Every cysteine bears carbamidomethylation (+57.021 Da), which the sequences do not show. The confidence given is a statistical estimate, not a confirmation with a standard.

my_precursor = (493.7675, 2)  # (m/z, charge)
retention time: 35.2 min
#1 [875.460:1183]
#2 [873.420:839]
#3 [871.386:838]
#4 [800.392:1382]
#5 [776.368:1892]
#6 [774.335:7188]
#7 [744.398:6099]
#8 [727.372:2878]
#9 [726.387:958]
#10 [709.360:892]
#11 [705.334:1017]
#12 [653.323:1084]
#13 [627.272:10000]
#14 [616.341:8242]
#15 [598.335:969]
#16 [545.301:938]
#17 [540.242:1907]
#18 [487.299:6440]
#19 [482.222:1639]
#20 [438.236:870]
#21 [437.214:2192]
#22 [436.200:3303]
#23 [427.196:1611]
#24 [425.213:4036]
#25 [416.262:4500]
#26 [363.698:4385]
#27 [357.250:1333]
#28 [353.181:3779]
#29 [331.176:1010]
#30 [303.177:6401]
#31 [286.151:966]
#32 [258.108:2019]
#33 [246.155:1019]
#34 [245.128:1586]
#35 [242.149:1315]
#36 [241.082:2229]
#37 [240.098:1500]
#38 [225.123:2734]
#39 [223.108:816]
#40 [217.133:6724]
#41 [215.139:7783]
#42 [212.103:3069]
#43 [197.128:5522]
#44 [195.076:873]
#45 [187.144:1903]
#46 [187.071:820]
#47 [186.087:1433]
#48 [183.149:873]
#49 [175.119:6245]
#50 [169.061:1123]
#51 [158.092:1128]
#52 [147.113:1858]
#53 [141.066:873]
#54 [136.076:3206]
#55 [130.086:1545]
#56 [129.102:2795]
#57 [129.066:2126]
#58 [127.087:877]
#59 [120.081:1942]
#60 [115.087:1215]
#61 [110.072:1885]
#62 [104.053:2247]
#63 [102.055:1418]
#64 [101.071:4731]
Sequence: ELQEALGAR (firm, 99%)
Calculated mass: 985.5193 Da | Mass error: +1.2 ppm | Matched intensity: 47% | Bond coverage: 7 of 8 | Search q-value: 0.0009 | Protein: Synemin (SYNM, O15061) | Taxon: Homo sapiens | Residues the ladder does not order: E1-L2
Marked peaks: [(101.071, "Q immonium"), (102.055, "a1"), (129.066, "int GA"), (158.092, "y1-NH3"), (175.119, "y1"), (215.139, "a2"), (225.123, "b2-H2O"), (240.098, "int QE-H2O"), (242.149, "int LQ"), (246.155, "y2"), (258.108, "int QE"), (286.151, "y3-NH3"), (303.177, "y3"), (353.181, "b3-H2O"), (363.698, "y7-H2O 2+"), (416.262, "y4"), (482.222, "b4-H2O"), (487.299, "y5"), (598.335, "y6-H2O"), (616.341, "y6"), (726.387, "y7-H2O"), (727.372, "y7-NH3"), (744.398, "y7")]
Further peaks fit a co-eluting peptide: GGPFSDSYR (2+, m/z 493.22): b3 212.103, y3 425.213, y4 540.242, y5 627.272

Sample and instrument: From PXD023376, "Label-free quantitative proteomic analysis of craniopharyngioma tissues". The sample originates from Homo sapiens. The sample: material: tumor tissue; clinical group: papillary craniopharyngioma. Protease: trypsin. Fragment spectra were generated by HCD and measured on Q Exactive Plus.